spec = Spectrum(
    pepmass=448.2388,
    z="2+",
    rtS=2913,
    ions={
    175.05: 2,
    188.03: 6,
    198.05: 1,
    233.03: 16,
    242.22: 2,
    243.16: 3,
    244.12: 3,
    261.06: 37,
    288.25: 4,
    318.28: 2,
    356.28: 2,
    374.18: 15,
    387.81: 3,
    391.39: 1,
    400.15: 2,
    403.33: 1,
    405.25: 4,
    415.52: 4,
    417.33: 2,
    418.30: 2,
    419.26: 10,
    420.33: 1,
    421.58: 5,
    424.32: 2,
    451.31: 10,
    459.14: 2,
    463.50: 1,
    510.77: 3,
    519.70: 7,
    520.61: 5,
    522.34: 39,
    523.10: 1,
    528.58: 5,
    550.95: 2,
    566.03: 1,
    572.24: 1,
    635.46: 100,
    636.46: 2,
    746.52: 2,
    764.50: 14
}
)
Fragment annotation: a2+ 233.03, b2-H2O+ 243.16, b2-NH3+ 244.12, b2+ 261.06, y2+ 288.25, y5++ 318.28, b3-H2O+ 356.28, b3+ 374.18, a4+ 417.33, y3+ 451.31, y4+ 522.34, y5+ 635.46, y5+ isotope 636.46, y6-H2O+ 746.52, y6+ 764.50
Candidate peptides:
1. MELAYLR (confidence 0.99)
Calculated monoisotopic mass: 894.4633 Da
Explained intensity: 76%
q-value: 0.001
Residues the ladder does not order: L6-R7

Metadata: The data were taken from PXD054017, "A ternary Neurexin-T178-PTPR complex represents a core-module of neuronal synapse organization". The study's record names Mus musculus and Rattus norvegicus. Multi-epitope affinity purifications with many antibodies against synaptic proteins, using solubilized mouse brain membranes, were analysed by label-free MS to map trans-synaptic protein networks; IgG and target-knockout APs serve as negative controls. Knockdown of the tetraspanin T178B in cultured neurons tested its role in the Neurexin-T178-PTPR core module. Recorded for this sample: material: brain membrane fraction; treatment: affinity purification with anti-XKR6; method: Orbitrap Elite, CID top10. The peptides result from digestion with trypsin. Expect fragment mass errors of up to 0.5 m/z.